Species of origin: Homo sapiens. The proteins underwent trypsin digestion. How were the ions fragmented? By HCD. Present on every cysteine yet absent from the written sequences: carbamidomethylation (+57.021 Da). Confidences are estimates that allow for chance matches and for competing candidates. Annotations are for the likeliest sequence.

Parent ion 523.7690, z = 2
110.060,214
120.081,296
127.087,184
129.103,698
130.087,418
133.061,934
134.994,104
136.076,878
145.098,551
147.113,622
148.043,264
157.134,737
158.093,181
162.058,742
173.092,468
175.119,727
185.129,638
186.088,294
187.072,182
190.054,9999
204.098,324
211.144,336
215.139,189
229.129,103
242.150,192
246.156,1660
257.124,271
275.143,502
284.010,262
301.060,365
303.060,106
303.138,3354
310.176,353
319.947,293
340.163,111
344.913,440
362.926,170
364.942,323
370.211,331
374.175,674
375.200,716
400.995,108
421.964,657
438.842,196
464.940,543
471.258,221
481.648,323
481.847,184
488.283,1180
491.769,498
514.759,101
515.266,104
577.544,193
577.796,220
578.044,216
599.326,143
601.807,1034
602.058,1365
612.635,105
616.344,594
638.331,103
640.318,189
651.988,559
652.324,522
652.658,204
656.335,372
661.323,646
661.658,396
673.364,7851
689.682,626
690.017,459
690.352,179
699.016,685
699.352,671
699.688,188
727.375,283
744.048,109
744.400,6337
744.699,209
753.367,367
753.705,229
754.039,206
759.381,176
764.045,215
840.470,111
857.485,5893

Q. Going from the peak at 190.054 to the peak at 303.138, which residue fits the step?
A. Here the gap is 113.084, a match for leucine or isoleucine (L/I) with its residue mass of 113.084.

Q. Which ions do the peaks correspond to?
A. y1 (175.119) | y2 (246.156) | y3 (375.200) | y4 (488.283) | y5 (616.344) | y6 (673.364) | y7 (744.400) | y8 (857.485) | b1 (190.054) | b2 (303.138) | b3 (374.175) | y1-NH3 (158.093) | y2-NH3 (229.129) | y4-NH3 (471.258) | y6-NH3 (656.335) | y7-NH3 (727.375) | b3-CH4SO (310.176) | a1 (162.058) | a2 (275.143) | parent-CH4SO^2 (491.769) | parent-H2O^2 (514.759) | int LA-CO (157.134) | int LA (185.129) | int GQ (186.088) | int QL (242.150) | int AGQ (257.124) | int LAGQ (370.211) | parent-H2O^2 M+1 (515.266)

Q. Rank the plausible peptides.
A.
#1 [Acetyl]-M[Oxidation]LAGQLEAR	confident

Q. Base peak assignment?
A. The ion observed at m/z 190.054 is b1. It represents the first residue (M), charge 1+.

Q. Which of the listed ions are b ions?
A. b1, b2 and b3.

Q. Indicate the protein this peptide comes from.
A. T-complex protein 10A homolog 1 (TCP10L, Q8TDR4), residues 1 to 9.